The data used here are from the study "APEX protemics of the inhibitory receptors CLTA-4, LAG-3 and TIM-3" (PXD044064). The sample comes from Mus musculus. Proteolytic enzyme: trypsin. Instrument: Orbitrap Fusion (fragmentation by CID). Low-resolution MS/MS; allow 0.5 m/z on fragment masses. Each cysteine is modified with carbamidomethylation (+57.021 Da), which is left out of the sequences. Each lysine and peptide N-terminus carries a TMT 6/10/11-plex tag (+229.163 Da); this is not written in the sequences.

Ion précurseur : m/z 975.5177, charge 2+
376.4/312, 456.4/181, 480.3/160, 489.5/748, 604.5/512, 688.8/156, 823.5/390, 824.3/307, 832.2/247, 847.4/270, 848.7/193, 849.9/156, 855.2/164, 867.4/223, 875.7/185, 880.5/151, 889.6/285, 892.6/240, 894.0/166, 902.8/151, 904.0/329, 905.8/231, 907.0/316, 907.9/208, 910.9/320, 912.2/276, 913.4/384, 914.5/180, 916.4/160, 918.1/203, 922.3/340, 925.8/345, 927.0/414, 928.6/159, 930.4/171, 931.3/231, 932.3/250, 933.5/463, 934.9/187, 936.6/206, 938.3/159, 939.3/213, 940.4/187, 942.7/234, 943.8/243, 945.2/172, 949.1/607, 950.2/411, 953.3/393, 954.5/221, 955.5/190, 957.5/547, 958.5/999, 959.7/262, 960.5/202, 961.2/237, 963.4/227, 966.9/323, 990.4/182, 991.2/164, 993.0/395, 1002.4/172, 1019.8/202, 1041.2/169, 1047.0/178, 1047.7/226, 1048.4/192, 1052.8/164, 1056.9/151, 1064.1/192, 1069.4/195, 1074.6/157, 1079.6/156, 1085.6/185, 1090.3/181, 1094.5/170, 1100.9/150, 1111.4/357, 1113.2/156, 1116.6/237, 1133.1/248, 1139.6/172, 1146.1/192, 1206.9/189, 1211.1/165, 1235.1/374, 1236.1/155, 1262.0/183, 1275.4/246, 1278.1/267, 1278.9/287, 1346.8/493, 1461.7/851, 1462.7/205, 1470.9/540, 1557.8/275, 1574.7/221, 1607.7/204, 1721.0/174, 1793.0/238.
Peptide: YSPYYNTIDDLK
Certainty: 0.99
Other contenders: none in contention
Mods: only the fixed ones | Molecular formula: C85[13C]8H138N16[15N]2O27 | Calculated mass: 1949.0188 Da | Precursor mass error: +1.1 ppm | Share of listed intensity explained: 20% | Backbone bonds with an ion: 6 of 11 | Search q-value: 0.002 | Source protein: Keratin, type I cytoskeletal 9 (KRT9, P35527) | Location: 201-212 | Protein's organism: Homo sapiens | Order taken from the database: Y1-S2, P3-Y5, T7-D9
Peak labels:
ion	m/z
y1	376.4
y2	489.5
y3	604.5
y6	933.5
y7	1047.7
y10	1470.9
b2	480.3
b9	1346.8
b10	1461.7
b11	1574.7
y11 or b11-NH3	1557.8
p-H2O(2+)	966.9
b10 13C	1462.7